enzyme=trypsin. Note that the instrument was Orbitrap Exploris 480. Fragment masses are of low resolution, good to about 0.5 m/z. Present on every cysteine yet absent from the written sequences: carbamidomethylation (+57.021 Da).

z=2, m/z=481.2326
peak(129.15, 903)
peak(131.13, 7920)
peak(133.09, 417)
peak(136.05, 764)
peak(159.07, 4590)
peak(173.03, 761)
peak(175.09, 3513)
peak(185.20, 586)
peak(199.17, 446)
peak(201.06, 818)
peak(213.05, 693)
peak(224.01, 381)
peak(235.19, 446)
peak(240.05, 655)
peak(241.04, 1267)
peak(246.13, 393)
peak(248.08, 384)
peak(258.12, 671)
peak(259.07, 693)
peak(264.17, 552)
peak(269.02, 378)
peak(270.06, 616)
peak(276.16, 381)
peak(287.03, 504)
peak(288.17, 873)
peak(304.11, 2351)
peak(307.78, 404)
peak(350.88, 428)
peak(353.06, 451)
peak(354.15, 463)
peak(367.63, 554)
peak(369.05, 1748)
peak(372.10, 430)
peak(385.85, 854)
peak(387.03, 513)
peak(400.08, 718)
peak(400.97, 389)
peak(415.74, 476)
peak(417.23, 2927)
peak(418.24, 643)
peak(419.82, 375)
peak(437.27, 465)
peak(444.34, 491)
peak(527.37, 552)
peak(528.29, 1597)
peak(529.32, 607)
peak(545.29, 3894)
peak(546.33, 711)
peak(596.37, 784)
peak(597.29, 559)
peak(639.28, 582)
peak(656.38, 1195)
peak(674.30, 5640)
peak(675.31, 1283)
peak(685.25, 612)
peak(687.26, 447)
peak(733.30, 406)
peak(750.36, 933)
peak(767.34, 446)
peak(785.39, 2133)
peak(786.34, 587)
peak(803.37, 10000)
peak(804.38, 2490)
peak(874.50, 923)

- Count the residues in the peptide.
  8 residues long.

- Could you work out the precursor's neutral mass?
  It comes to 960.451 Da, via (m/z − 1.00728) × 2.

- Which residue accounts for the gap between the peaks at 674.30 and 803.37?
  Difference 129.07, in line with glutamate (E) (residue mass 129.04).

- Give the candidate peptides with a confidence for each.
  SAEEQLER
Estimated probability: 0.99
Alternative assignments: none close

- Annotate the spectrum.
    175.09 y1
  304.11 y2
  417.23 y3
  545.29 y4
  674.30 y5
  803.37 y6
  874.50 y7
  159.07 b2
  288.17 b3
  528.29 y4-NH3
  656.38 y5-H2O
  785.39 y6-H2O
  270.06 b3-H2O
  131.13 a2
  418.24 y3 isotope
  529.32 y4-NH3 isotope
  546.33 y4 isotope
  675.31 y5 isotope
  804.38 y6 isotope

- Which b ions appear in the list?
  b2 and b3.

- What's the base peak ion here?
  Identity of m/z 803.37: y6 - the last 6 residues (EEQLER), charge 1+.